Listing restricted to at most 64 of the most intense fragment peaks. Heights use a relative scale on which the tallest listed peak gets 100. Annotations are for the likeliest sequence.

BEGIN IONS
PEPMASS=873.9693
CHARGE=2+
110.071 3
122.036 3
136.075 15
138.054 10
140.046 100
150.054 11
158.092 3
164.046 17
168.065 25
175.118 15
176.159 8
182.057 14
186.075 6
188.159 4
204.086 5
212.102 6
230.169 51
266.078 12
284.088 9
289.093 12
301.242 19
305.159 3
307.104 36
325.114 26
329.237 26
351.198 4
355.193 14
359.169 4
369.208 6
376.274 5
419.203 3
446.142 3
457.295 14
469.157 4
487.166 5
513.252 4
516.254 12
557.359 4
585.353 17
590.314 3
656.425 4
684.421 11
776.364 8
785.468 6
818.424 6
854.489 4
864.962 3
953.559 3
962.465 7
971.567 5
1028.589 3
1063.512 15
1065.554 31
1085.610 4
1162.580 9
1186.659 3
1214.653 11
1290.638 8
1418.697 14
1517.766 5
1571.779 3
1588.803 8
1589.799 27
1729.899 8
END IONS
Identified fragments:
  158.092 y1-NH3
  175.118 y1
  230.169 tag ion
  301.242 a1
  305.159 y2-NH3
  329.237 b1
  359.169 internal-PNF
  419.203 y3-NH3
  457.295 b2
  516.254 y4-NH3
  557.359 a3
  585.353 b3
  656.425 a4
  684.421 b4
  776.364 y7
  785.468 b5
  854.489 b6-H2O
  864.962 precursor-H2O(2+)
  953.559 b7-H2O
  962.465 y9
  971.567 b7
  1028.589 b8
  1063.512 y10
  1085.610 b9
  1162.580 y11
  1186.659 a10
  1214.653 b10
  1290.638 y12
  1418.697 y13
ID: (+229.16)-VQQVTSVGGEPNFR
Certainty: firm, 99%
Calculated monoisotopic mass: 1745.9263 Da
Intensity explained: 39%
Backbone bonds with an ion: 10 of 13
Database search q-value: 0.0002
Taxon: Nematostella vectensis
Residues the ladder does not order: S6-V7, P11-F13

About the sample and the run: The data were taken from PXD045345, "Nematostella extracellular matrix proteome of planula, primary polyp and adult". Species sampled: Nematostella vectensis. Sample details: material: decellularized mesoglea (extracellular matrix). The proteins had been digested by trypsin. The spectra were recorded on Q Exactive.